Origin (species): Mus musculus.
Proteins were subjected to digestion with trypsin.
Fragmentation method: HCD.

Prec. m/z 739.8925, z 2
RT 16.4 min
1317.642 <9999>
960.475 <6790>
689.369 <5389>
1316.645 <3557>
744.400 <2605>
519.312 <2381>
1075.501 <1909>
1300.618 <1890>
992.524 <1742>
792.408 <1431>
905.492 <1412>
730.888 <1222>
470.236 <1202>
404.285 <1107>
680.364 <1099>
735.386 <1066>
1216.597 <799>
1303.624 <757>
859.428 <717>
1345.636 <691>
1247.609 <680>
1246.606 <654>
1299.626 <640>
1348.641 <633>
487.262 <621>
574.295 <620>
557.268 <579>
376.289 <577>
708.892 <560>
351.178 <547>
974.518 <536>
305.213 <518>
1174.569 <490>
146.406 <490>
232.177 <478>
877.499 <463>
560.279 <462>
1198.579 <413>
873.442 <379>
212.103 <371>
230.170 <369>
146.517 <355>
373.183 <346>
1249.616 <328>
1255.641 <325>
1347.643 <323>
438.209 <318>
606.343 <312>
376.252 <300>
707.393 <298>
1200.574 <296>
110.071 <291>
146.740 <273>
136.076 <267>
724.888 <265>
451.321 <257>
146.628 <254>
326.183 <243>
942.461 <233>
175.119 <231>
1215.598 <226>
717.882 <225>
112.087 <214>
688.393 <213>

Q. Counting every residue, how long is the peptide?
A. The peptide is 11 residues long.

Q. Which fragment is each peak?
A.
m/z 487.26: y4+
m/z 574.30: y5+ +S
m/z 744.40: y7+ +GI
m/z 873.44: y8+ +E
m/z 960.48: y9+ +S
m/z 1075.50: y10+ +D
m/z 404.29: b1+ +(tmtpro)-V
m/z 519.31: b2+ +D
m/z 606.34: b3+ +S
m/z 735.39: b4+ +E
m/z 792.41: b5+ +G
m/z 905.49: b6+ +I
m/z 992.52: b7+ +S
m/z 680.36: b10++ +PNR
m/z 373.18: y3-NH3+
m/z 470.24: y4-NH3+
m/z 557.27: y5-NH3+
m/z 942.46: y9-H2O+
m/z 974.52: b7-H2O+
m/z 376.29: a1+
m/z 707.39: a4+
m/z 877.50: a6+
m/z 730.89: precursor-H2O++
m/z 212.10: int(PN)
m/z 112.09: immonium R-NH3
m/z 305.21: tag ion

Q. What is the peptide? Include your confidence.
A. (tmtpro)-VDSEGISPNRT (confident)